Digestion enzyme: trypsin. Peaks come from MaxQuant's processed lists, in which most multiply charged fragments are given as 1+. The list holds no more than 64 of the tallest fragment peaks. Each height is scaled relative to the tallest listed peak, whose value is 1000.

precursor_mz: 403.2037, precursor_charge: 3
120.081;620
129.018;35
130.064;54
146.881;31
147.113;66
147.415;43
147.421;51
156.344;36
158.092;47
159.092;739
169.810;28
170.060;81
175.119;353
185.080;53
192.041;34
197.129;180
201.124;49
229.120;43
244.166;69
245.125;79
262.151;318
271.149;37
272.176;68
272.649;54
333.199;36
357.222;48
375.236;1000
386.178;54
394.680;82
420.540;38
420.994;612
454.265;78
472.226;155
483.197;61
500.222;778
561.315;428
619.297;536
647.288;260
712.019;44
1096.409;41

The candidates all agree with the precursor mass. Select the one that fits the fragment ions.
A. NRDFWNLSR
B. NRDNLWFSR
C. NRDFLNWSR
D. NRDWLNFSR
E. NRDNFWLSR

Chosen: E (NRDNFWLSR). b and y ion matches: 5 for A, 5 for B, 4 for C, 4 for D and 8 for E.

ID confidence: confident, 99%
Fragment matches: 375.236 y3+, 500.222 b4+, 159.092 imm. W, 120.081 imm. F, 619.297 a5+, 561.315 y4+, 175.119 y1+, 262.151 y2+, 647.288 b5+, 472.226 a4+, 245.125 y2-NH3+, 483.197 b4-NH3+, 386.178 b3+, 272.649 y4-NH3++, 185.080 b3-NH3++, 201.124 internal LS, 357.222 y3-H2O+, 158.092 y1-NH3+, 271.149 b2+